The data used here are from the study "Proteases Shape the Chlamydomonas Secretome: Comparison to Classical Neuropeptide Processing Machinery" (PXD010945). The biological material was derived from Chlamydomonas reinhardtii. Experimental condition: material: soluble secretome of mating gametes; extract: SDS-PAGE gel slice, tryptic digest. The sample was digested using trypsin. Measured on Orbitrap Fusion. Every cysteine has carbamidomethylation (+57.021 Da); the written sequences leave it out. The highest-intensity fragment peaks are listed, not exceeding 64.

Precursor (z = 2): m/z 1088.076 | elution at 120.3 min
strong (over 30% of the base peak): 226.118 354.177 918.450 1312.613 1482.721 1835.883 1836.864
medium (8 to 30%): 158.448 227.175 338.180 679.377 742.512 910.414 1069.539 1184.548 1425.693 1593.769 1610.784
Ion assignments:
mz,ion
226.12,internal PQ
227.18,b2
338.18,y2
354.18,internal PQQ
679.38,y5
918.45,y15++
1069.54,y8
1184.55,y9
1312.61,y10
1425.69,y11
1482.72,y12
1593.77,y13-NH3
1610.78,y13
1835.88,y15
Leading candidate: LLIPQQGIQDNEFIEVYR
Certainty: 99%
Alternatives: nothing close
Formula: C99H155N25O30; Cleavages seen: 10 of 17; Protein: Nudix hydrolase domain-containing protein (CHLRE_08g381800v5, A0A2K3DI36); Location: 127-144; Protein's organism: Chlamydomonas reinhardtii; Observed mass: 2174.137 Da